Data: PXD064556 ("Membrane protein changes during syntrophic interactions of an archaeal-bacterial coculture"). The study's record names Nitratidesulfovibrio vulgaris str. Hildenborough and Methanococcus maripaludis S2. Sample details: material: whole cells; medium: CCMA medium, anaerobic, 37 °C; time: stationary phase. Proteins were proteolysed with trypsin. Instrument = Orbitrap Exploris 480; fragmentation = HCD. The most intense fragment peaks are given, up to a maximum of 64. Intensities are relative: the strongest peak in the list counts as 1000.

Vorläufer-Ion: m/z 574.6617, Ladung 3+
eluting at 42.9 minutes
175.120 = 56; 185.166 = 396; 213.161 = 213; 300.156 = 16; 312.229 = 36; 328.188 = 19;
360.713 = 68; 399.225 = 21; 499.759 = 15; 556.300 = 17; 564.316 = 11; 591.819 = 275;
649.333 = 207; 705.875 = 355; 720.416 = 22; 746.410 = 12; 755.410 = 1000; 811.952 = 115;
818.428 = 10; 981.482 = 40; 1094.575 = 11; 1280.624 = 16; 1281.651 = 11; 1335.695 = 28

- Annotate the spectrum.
  755.410: y12^2, 185.166: a2, 705.875: y11^2, 591.819: y9^2, 213.161: b2, 649.333: y10^2, 811.952: y13^2, 360.713: y5^2, 175.120: y1, 981.482: y7-NH3, 312.229: b3, 720.416: y5, 399.225: VLDA internal, 328.188: VLD internal, 556.300: y8^2, 300.156: LDA internal, 1280.624: y10-NH3, 499.759: y7^2, 746.410: y12-H2O^2, 1094.575: y8-NH3, 564.316: y4

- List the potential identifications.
  VIVLDAIYDRFIER
Estimated probability: 0.99

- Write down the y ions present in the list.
  y1, y4, y5, y7, y8, y9, y10, y11, y12 and y13.

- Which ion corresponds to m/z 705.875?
  The peak at m/z 705.875 comes from y11^2, that is, the last 11 residues (LDAIYDRFIER), charge 2+.

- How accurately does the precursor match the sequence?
  m/z (calc) = 574.6577; error = +7.0 ppm.

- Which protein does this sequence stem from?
  L-glutamate gamma-semialdehyde dehydrogenase (putA, Q725V6, Nitratidesulfovibrio vulgaris), residues 801 to 814.